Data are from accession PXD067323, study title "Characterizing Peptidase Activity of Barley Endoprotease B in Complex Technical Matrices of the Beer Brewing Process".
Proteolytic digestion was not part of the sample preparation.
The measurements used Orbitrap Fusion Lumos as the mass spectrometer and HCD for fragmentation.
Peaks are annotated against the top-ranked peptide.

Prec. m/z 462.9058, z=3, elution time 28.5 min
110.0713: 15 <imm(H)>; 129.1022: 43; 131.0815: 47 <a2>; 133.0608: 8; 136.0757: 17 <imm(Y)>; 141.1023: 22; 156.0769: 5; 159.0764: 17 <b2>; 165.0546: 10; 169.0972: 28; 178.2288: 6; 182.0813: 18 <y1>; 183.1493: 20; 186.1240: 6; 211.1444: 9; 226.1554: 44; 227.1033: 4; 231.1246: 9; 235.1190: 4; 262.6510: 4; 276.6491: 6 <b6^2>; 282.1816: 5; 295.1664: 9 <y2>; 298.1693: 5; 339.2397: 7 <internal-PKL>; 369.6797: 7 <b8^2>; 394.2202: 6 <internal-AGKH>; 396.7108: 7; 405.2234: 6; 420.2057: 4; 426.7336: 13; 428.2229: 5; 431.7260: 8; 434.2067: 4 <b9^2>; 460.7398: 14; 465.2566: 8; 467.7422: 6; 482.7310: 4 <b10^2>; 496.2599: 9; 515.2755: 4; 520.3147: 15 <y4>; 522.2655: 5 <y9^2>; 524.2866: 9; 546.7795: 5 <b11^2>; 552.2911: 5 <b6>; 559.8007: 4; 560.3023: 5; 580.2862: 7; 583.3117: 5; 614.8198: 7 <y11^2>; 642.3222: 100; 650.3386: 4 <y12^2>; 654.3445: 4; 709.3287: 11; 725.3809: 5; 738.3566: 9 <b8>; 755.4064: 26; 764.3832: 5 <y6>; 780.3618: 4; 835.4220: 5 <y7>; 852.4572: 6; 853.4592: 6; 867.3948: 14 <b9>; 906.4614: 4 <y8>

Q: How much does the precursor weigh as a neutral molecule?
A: Subtract 1.00728 from the m/z and multiply the result by 3: 1385.696 Da.

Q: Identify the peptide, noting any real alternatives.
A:
1) SAGKHAADEPKLY - confident, 99%

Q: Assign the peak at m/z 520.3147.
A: m/z: 520.3147 | Ion: y4 | Description: the last 4 residues (PKLY), charge 1+